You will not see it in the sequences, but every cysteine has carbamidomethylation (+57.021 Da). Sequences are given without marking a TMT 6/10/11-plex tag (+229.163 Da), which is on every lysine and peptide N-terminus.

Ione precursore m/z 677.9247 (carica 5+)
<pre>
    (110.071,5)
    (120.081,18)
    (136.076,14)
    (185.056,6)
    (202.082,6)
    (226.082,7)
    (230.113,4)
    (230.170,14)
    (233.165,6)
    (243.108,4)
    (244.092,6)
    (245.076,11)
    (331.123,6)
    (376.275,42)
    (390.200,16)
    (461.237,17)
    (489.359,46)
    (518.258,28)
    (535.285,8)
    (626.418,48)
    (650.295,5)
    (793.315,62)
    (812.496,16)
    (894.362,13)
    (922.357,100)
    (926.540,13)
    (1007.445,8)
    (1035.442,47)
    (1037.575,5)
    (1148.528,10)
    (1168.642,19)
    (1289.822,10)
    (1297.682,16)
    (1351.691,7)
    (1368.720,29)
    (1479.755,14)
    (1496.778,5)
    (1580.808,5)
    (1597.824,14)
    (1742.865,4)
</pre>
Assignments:
376.275 → y1
489.359 → y2
626.418 → y3
812.496 → y4
926.540 → y5
1168.642 → y7
1297.682 → y8
1368.720 → y9
1496.778 → y10
1597.824 → y11
390.200 → b1
461.237 → b2
518.258 → b3
793.315 → b5
922.357 → b6
1035.442 → b7
1148.528 → b8
1037.575 → y6-NH3
1351.691 → y9-NH3
1479.755 → y10-NH3
1580.808 → y11-NH3
1742.865 → y12-H2O
894.362 → a6
1007.445 → a7
202.082 → int. SN
226.082 → int. NE-H2O
230.113 → int. TQ
243.108 → int. NQ
244.092 → int. NE
245.076 → int. DE
331.123 → int. SNE
110.071 → imm(H)
120.081 → imm(F)
136.076 → imm(Y)
230.170 → cleaved tag
First choice: CAGCDELIFSNEYTQAENQNWHLK, confident
Mods: only the fixed ones
Molecular formula: C141[13C]8H223N37[15N]2O47S2
Share of listed intensity explained: 95%
Bond coverage: 17 of 23
Protein's organism: Homo sapiens
Precursor neutral mass: 3384.587 Da
Residues the ladder does not order: C4-D5, F9-Y13, N18-Q19

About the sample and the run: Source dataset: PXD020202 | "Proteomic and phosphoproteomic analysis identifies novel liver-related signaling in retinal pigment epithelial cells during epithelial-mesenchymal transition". The analysed material came from Homo sapiens. Conditions of this sample: strain: hiPSC-derived retinal pigment epithelium (from IMR-90 fibroblast iPSCs); material: cells. Protein digestion was performed with trypsin. Acquisition instrument: Q Exactive. Where isotope peaks gave a fragment's charge, it was converted to its singly charged m/z.